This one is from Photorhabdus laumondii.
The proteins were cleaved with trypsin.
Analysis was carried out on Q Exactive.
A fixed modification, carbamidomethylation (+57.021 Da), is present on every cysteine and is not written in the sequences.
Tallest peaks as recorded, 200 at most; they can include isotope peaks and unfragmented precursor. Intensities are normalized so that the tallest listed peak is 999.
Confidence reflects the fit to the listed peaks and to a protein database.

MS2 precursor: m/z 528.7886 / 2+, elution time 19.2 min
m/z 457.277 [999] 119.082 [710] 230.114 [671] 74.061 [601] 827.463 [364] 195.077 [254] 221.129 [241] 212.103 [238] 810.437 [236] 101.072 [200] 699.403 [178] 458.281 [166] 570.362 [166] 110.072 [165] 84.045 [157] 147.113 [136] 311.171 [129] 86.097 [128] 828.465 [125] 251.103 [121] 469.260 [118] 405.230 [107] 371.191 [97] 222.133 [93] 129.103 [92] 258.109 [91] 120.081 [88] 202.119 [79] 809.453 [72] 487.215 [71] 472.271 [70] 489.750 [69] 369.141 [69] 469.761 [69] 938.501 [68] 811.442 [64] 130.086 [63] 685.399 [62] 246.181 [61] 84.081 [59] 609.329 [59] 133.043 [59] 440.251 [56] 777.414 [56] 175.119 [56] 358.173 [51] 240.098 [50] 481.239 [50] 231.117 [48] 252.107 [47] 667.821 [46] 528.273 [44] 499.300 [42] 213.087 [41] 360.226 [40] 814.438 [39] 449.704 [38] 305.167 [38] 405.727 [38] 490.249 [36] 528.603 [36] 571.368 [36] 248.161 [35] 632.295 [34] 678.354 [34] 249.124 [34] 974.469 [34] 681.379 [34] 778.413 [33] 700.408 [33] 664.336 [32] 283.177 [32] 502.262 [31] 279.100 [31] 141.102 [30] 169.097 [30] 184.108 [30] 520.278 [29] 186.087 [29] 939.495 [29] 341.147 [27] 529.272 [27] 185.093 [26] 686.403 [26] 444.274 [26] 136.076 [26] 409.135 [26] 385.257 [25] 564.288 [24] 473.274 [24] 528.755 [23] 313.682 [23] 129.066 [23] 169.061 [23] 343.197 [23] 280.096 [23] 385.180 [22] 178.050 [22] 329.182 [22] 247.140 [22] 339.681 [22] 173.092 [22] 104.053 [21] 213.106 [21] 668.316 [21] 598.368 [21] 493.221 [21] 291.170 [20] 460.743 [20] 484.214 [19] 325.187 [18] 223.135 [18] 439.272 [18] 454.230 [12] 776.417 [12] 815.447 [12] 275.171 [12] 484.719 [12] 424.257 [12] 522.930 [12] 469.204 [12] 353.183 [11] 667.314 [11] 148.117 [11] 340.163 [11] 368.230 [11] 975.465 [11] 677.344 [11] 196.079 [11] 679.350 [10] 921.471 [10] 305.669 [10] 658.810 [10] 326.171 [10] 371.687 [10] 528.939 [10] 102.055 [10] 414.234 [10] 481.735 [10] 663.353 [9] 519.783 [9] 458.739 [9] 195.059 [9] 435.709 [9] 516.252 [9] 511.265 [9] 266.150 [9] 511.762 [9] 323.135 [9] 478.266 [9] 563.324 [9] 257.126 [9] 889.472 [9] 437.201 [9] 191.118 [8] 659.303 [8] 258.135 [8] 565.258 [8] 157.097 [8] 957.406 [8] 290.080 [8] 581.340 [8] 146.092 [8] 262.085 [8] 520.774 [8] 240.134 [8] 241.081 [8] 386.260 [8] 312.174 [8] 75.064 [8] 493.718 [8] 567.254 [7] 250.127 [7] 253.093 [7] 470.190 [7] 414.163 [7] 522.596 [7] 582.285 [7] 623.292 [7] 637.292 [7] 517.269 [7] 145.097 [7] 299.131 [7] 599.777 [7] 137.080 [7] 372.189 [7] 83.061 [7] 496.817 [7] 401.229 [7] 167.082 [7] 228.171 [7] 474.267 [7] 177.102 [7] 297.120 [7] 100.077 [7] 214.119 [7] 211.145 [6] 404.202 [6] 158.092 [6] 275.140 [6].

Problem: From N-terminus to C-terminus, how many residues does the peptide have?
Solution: The peptide is 9 residues long.

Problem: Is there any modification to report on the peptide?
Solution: No modification to report.

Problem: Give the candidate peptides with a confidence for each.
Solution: TQQEIPNVK
Probability: 0.99
Could also be: n/a

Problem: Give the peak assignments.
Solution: 74.061 -> a1, 75.064 -> a1 13C, 84.045 -> imm E-18, 84.081 -> imm K-17, 86.097 -> imm L/I, 101.072 -> imm Q, 102.055 -> imm E, 129.103 -> y1-18, 130.086 -> y1-17, 147.113 -> y1, 148.117 -> y1 13C, 202.119 -> a2, 211.145 -> internal IP, 212.103 -> b2-18, 213.087 -> b2-17, 213.106 -> b2-18 13C, 214.119 -> internal NV, 228.171 -> y2-18, 230.114 -> b2, 231.117 -> b2 13C, 240.098 -> internal QE-18, 246.181 -> y2, 257.126 -> internal QQ, 258.109 -> internal QE, 311.171 -> internal PNV, 312.174 -> internal PNV 13C, 325.187 -> internal IPN, 340.163 -> b3-18, 341.147 -> b3-17, 343.197 -> y3-17, 353.183 -> internal QEI-18, 358.173 -> b3, 360.226 -> y3, 371.191 -> internal QEI, 372.189 -> internal QEI 13C, 405.230 -> y7-18^2, 405.727 -> y7-18^2 13C, 414.234 -> y7^2, 424.257 -> internal IPNV, 439.272 -> y4-18, 440.251 -> y4-17, 454.230 -> internal EIPN, 457.277 -> y4, 458.281 -> y4 13C, 469.204 -> b4-18, 469.260 -> y8-18^2, 469.761 -> y8-18^2 13C, 470.190 -> b4-17, 478.266 -> y8^2, 487.215 -> b4, 519.783 -> p-18^2, 520.278 -> p-17^2, 520.774 -> p-17^2 13C, 570.362 -> y5, 571.368 -> y5 13C, 582.285 -> b5-18, 699.403 -> y6, 700.408 -> y6 13C, 809.453 -> y7-18, 810.437 -> y7-17, 811.442 -> y7-17 13C, 827.463 -> y7, 828.465 -> y7 13C, 938.501 -> y8-17, 939.495 -> y8-17 13C

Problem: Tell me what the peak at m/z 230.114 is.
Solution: The peak at m/z 230.114 is b2: the first 2 residues (TQ), charge 1+.